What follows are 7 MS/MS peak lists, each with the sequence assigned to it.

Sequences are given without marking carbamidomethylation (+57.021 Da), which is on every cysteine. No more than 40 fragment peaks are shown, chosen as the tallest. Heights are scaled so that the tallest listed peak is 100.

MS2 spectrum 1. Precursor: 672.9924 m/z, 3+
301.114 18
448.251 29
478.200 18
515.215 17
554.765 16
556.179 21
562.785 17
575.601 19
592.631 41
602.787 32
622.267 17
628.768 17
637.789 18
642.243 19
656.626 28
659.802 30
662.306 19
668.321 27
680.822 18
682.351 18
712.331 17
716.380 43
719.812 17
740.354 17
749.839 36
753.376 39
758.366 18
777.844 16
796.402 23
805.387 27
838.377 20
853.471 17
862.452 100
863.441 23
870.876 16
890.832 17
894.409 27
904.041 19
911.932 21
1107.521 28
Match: KPQFVDFMNNNYAPGFK (prob. 90%)
Calculated mass: 2015.9564 Da; Cleavages seen: 6 of 16; Order not shown by the fragments: K1-F7, M8-N9, P14-K17
Fragment matches:
448.251 y4
602.787 b10-NH3²⁺
659.802 b11-NH3²⁺
668.321 b11²⁺
682.351 y6
749.839 b12²⁺
796.402 y7
862.452 b7
1107.521 b9

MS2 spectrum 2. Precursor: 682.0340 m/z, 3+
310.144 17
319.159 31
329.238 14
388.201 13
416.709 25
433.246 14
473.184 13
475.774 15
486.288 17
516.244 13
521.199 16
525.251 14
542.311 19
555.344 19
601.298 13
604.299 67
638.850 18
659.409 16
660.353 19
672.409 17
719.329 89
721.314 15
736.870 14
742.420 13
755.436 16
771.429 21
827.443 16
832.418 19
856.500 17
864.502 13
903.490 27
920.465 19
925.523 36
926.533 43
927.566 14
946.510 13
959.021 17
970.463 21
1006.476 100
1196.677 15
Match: AIEKLAVEALSSLDGDLSGR (prob. 90%)
Calculated mass: 2043.0848 Da; Cleavages seen: 6 of 19; Order not shown by the fragments: A1-L5, A6-A9, G15-R20
Fragment matches:
416.709 y8²⁺
555.344 b5
604.299 y6
719.329 y7
736.870 y15-NH3²⁺
832.418 y8
925.523 b9
1006.476 y10

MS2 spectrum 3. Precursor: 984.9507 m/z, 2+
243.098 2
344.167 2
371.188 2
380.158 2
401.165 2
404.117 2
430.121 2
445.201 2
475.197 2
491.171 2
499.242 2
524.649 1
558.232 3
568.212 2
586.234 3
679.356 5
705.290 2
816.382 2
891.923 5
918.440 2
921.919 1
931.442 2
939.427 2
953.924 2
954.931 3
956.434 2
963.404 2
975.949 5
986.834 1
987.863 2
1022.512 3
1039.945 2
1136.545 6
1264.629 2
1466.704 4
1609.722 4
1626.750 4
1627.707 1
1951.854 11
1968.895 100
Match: GEGVCTTQNSQQCMLKK (prob. 99%)
Calculated mass: 1967.8863 Da; Cleavages seen: 8 of 16; Order not shown by the fragments: G3-V4, S10-Q12, C13-K17
Fragment matches:
445.201 TTQN internal
586.234 b6-H2O
679.356 y5
705.290 b7
891.923 y15²⁺
918.440 y7-NH3
956.434 y16²⁺
975.949 prec-H2O²⁺
1022.512 y8
1136.545 y9
1264.629 y10
1466.704 y12
1609.722 y13-NH3
1626.750 y13
1968.895 prec

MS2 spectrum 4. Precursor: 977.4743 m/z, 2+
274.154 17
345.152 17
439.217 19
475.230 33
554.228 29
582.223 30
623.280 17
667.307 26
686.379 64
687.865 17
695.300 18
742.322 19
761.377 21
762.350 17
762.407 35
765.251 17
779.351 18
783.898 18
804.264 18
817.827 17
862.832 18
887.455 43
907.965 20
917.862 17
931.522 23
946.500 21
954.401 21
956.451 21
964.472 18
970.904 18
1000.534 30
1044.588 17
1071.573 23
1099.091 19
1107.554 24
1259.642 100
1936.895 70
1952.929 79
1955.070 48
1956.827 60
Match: YGMTEIGMALSNPLTEAR (prob. 90%)
Calculated mass: 1952.9336 Da; Cleavages seen: 6 of 17; Order not shown by the fragments: Y1-E5, G7-M8, S11-N12, P13-R18
Fragment matches:
554.228 a5
582.223 b5
667.307 a6
686.379 y6
695.300 b6
887.455 y8
954.401 b9
1000.534 y9
1071.573 y10
1259.642 y12

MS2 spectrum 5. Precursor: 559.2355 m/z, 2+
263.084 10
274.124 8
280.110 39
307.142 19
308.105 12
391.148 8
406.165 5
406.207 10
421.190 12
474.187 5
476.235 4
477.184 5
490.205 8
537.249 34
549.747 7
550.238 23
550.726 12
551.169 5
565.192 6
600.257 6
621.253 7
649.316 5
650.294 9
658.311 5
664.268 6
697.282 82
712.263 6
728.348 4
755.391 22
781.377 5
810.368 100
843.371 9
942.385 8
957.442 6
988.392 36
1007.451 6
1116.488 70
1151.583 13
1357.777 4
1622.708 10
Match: CFISSSTCR (prob. 90%)
Calculated mass: 1116.4692 Da; Cleavages seen: 3 of 8; Order not shown by the fragments: S4-R9
Fragment matches:
280.110 a2
308.105 b2
421.190 b3
490.205 b4-H2O
550.238 prec-H2O²⁺
550.726 prec-NH3²⁺
664.268 b6-H2O
697.282 y6
810.368 y7
957.442 y8

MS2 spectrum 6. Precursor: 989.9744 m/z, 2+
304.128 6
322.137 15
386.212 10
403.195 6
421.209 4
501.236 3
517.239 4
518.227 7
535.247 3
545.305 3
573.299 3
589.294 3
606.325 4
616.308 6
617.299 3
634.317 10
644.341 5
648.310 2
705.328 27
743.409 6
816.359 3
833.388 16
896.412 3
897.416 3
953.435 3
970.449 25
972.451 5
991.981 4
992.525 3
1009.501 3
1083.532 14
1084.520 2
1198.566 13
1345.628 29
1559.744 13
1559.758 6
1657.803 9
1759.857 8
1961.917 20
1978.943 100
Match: GYTVNVFDIHQGFDNPR (prob. 99%)
Calculated mass: 1977.9333 Da; Cleavages seen: 12 of 16; Order not shown by the fragments: G1-T3, N15-R17
Fragment matches:
304.128 b3-H2O
322.137 b3
386.212 y3
403.195 b4-H2O
421.209 b4
501.236 y4
517.239 b5-H2O
518.227 b5-NH3
535.247 b5
606.325 a6
616.308 b6-H2O
617.299 b6-NH3
634.317 b6
648.310 y5
705.328 y6
816.359 y7-NH3
833.388 y7
896.412 b8
953.435 y8-NH3
970.449 y8
1009.501 b9
1083.532 y9
1198.566 y10
1345.628 y11
1657.803 y14
1978.943 prec

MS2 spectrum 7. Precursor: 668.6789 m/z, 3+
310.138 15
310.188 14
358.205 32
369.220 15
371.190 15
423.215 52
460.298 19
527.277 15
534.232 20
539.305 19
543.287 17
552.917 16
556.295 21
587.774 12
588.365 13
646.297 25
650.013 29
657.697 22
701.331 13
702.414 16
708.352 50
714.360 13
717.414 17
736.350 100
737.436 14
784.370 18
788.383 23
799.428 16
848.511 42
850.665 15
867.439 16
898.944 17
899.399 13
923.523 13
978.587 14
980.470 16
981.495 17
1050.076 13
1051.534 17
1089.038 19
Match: KDISEYYEQLFQSILK (prob. 90%)
Calculated mass: 2003.0252 Da; Cleavages seen: 4 of 15; Order not shown by the fragments: K1-Y6, E8-Q9, L10-F11, Q12-K16
Fragment matches:
588.365 y5
708.352 a6
736.350 b6
848.511 y7
899.399 b7

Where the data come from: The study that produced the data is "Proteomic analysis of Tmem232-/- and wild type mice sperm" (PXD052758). Material from Mus musculus was analysed. Cleavage enzyme: trypsin. The measurements were made on timsTOF Pro. Peaks come from MaxQuant's processed lists, in which most multiply charged fragments are given as 1+.